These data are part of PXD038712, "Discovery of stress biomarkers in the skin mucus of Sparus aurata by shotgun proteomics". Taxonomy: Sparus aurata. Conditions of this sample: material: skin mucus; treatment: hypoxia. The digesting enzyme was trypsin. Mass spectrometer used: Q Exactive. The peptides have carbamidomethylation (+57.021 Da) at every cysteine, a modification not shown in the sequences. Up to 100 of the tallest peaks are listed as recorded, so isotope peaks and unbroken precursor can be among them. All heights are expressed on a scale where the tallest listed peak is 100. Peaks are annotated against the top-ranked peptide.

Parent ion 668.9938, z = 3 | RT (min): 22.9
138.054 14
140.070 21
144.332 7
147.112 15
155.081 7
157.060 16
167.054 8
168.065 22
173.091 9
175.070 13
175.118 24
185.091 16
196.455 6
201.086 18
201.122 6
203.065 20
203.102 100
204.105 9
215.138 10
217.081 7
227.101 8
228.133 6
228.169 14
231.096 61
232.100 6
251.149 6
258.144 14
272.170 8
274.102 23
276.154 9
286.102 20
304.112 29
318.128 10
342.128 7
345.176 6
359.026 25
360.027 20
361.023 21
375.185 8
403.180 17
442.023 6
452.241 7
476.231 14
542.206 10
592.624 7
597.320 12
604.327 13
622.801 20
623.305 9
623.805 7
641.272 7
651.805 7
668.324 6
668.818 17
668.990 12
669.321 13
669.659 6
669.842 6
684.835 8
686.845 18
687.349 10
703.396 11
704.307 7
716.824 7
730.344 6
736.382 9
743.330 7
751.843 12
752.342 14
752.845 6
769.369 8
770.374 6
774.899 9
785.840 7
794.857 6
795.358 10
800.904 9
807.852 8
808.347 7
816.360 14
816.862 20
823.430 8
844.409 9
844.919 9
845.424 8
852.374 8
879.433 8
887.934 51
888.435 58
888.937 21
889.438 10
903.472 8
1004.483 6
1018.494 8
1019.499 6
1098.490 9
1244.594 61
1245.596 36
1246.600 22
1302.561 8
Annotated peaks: 147.112 = y_1 +K, 276.154 = y_2 +E, 203.102 = y_3^2 +E, 476.231 = y_4 +A, 604.327 = y_5 +K, 703.396 = y_6 +V, 903.472 = y_8 +AE, 452.241 = y_8^2, 1018.494 = y_9 +D, 1244.594 = y_11 +PE, 622.801 = y_11^2, 686.845 = y_12^2 +K, 736.382 = y_13^2 +V, 800.904 = y_14^2 +E, 887.934 = y_16^2 +SS, 231.096 = b_2 +TE, 318.128 = b_3 +S, 1302.561 = b_12, 258.144 = y_2-H2O, 668.990 = precursor^3, 157.060 = internal SS-H2O, 173.091 = internal AE-CO, 175.070 = internal SS, 201.086 = internal AE, 217.081 = internal ES, 227.101 = internal PE, 228.169 = internal VK, 286.102 = internal ESS-H2O, 304.112 = internal ESS, 342.128 = internal PED, 403.180 = internal SSEV, 542.206 = internal PEDAE, 641.272 = internal PEDAEV, 232.100 = b_2 isotope, 623.305 = y_11^2 isotope, 623.805 = y_11^2 2nd isotope, 669.321 = precursor^3 isotope, 669.659 = precursor^3 2nd isotope, 687.349 = y_12^2 isotope, 888.435 = y_16^2 isotope, 888.937 = y_16^2 2nd isotope, 889.438 = y_16^2 3rd isotope, 1019.499 = y_9 isotope, 1245.596 = y_11 isotope, 1246.600 = y_11 2nd isotope
Putative peptide: TESSEVKPEDAEVKAEEK [0.99]
PTMs: none
Molecular formula: C83H137N21O36
Monoisotopic mass: 2003.9535 Da
Mass error: +3.0 ppm
Intensity explained: 59%
Cleavages seen: 14 of 17
Protein match: Chromodomain helicase DNA binding protein 4a (CHD4, A0A671W9K3)
Protein's organism: Sparus aurata
Observed mass: 2003.960 Da